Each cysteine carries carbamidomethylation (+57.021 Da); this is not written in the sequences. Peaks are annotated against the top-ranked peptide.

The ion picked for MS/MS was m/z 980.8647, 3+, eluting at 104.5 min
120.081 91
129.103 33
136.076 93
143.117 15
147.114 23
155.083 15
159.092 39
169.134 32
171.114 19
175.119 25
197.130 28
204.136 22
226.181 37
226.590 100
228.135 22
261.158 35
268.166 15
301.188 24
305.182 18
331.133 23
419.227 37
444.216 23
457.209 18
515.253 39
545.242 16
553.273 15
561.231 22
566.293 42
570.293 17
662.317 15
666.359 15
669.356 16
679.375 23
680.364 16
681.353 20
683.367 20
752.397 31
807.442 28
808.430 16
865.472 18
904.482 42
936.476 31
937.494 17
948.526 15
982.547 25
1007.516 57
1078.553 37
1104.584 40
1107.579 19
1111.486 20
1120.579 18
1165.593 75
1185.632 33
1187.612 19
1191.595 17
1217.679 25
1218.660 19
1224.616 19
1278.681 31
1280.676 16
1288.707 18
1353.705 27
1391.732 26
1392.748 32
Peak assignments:
* 120.08 = imm(F)
* 1165.59 = y_12+
* 1007.52 = y_10+
* 566.29 = y_6+
* 1078.55 = y_11+
* 419.23 = y_5+
* 261.16 = y_3+
* 129.10 = y_1-H2O+
* 169.13 = internal PV-CO
* 1392.75 = y_14+ M+1
* 1278.68 = y_13+
* 752.40 = b_7-H2O+
* 936.48 = y_9+
* 807.44 = y_8+
* 197.13 = internal PV
* 1353.71 = b_13+
* 1391.73 = y_14+
* 982.55 = b_9+
* 147.11 = y_1+
* 679.38 = y_7+
* 204.14 = y_2+
* 228.14 = b_2+
* 683.37 = b_6+
* 457.21 = b_4+
* 865.47 = b_8-H2O+
* 1120.58 = y_23-H2O++
* 570.29 = b_5+
Matches:
1. LNDNLLSIVGAENPVLISAAEQIFSAGGK 99%
Elemental formula: C130H214N34O43
Mass error: +4.0 ppm
Cleavages seen: 19 of 28
Measured neutral mass: 2939.572 Da

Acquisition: The material is from Arabidopsis thaliana. Sample conditions: strain: Col-0; genotype: wild type; treatment: 15N metabolic labelling. Protease for the digest: trypsin. Recorded with HCD fragmentation (instrument: Orbitrap Exploris 240).